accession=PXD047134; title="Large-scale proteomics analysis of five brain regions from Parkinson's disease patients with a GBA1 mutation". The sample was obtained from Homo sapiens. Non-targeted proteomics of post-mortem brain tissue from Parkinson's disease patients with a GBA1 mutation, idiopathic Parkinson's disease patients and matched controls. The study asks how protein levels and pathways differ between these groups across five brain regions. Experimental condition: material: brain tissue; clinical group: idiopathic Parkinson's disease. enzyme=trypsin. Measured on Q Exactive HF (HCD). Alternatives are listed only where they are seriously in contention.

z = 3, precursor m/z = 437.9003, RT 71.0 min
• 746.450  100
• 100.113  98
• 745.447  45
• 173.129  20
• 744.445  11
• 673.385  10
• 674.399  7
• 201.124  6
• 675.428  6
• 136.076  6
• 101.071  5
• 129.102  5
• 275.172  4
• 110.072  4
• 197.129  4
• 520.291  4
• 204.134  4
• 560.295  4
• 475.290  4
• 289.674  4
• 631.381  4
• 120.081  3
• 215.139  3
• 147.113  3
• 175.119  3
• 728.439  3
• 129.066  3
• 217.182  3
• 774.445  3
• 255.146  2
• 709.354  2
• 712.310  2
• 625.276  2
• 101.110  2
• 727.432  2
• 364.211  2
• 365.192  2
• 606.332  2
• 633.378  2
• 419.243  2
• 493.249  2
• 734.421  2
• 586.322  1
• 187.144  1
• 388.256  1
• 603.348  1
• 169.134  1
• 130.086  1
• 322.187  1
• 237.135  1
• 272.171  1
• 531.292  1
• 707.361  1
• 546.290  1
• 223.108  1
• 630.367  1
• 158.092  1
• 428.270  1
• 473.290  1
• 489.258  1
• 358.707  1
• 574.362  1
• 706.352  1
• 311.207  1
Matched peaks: 147.113 = y1, 204.134 = y2, 275.172 = y3, 388.256 = y4, 475.290 = y5, 603.348 = y6, 706.352 = y7, 129.066 = b2, 365.192 = b4, 493.249 = b5, 606.332 = b6, 709.354 = b7, 129.102 = y1-H2O, 130.086 = y1-NH3, 586.322 = y6-NH3, 101.071 = a2, 110.072 = Imm-H
Candidates:
1) GAVHQLCQSLAGK [0.90]
Modified residues: none | Calculated monoisotopic mass: 1310.6765 Da | Precursor mass error: +2.0 ppm | Share of listed intensity explained: 11% | Backbone bonds with an ion: 10 of 12 | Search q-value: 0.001 | Source protein: Dihydropteridine reductase (QDPR, P09417) | Organism: Homo sapiens | Order not shown by the fragments: G1-A2, V3-H4